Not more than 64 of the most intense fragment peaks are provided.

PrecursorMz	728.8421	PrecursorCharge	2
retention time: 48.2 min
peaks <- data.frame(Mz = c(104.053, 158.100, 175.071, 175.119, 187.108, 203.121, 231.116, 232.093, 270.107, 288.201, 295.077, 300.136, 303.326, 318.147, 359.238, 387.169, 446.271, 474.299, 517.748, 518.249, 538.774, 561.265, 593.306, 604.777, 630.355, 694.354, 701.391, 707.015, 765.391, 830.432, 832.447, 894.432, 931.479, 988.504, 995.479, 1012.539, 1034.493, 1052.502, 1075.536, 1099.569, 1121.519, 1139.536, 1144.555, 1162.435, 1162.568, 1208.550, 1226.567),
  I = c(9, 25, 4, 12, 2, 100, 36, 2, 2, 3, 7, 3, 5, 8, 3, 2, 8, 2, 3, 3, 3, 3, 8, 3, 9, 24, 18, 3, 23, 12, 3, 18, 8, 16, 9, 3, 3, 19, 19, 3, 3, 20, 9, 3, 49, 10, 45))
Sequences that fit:
1) MVSSGTEATM[+15.9949]SAIR | tentative
2) MVSSGTEATM[+15.9949]SALR | tentative
Peak annotations (top candidate): Imm-M = 104.053; int. SS = 175.071; y1+ = 175.119; int. VS = 187.108; a2+ = 203.121; b2+ = 231.116; int. SSG = 232.093; y2+ = 288.201; b3-H2O+ = 300.136; b3+ = 318.147; y3+ = 359.238; b4-H2O+ = 387.169; y4+ = 446.271; y10-H2O++ = 517.748; y10-H2O++ isotope = 518.249; y11-H2O++ = 561.265; y5+ = 593.306; y12-H2O++ = 604.777; y6-CH4SO+ = 630.355; y6+ = 694.354; y7-CH4SO+ = 701.391; y7+ = 765.391; y8-CH4SO+ = 830.432; y8+ = 894.432; y9-CH4SO+ = 931.479; y10-CH4SO+ = 988.504; y9+ = 995.479; y10-H2O+ = 1034.493; y10+ = 1052.502; y11-CH4SO+ = 1075.536; y11-H2O+ = 1121.519; y11+ = 1139.536; y12-CH4SO+ = 1162.568; y12-H2O+ = 1208.550; y12+ = 1226.567

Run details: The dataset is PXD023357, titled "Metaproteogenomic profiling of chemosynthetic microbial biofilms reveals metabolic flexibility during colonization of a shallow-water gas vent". Sample details: organism: microbial mat metagenome (Epsilon- and Gammaproteobacteria); material: filamentous microbial biofilm; setting: shallow-water marine gas vent, about 3 m depth; extract: total protein, Laemmli buffer and urea, in-gel trypsin digest; method: label-free nanoLC-MS/MS, C18, Q Exactive HF, data-dependent acquisition. Proteolytic enzyme: trypsin.